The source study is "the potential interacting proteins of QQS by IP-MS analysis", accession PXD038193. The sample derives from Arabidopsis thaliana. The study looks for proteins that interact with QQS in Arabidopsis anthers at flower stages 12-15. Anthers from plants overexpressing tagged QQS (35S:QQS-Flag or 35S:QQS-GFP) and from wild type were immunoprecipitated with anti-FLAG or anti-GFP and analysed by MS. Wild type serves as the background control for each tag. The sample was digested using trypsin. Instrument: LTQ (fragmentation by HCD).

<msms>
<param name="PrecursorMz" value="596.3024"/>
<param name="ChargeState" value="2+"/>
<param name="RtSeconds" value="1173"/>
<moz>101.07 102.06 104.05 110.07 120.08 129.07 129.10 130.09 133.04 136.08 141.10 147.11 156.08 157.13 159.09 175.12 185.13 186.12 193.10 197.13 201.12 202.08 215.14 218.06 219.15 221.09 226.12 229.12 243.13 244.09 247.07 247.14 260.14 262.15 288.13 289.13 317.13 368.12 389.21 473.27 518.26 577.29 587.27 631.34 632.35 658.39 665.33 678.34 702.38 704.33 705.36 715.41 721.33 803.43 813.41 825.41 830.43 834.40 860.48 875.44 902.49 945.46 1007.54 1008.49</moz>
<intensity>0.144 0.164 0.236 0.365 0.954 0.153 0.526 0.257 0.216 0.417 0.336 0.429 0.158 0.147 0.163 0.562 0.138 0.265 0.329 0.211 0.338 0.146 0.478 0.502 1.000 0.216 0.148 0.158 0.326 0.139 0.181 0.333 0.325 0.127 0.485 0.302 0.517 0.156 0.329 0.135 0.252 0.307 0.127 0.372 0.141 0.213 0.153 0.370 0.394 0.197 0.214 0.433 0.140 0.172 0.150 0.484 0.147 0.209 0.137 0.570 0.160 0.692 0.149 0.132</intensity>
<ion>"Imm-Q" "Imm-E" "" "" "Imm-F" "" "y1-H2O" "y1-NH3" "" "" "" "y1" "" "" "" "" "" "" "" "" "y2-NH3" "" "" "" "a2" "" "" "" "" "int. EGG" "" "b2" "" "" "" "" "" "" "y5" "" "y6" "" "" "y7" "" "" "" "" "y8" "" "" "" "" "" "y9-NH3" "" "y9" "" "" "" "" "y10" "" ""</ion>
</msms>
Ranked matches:
#1 VFDQALEGGGAK | 99%
Modified residues: none | Calculated monoisotopic mass: 1190.5932 Da | Error: -2.4 ppm | Explained intensity: 35% | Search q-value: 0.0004 | Neutral mass: 1190.590 Da
Further peaks fit a co-eluting peptide: GYM[Oxidation]FTTTAER, 2+, precursor 596.77. Ions: 175.12 (y1), 221.09 (b2), 368.12 (b3), 577.29 (y5), 678.34 (y6), 825.41 (y7)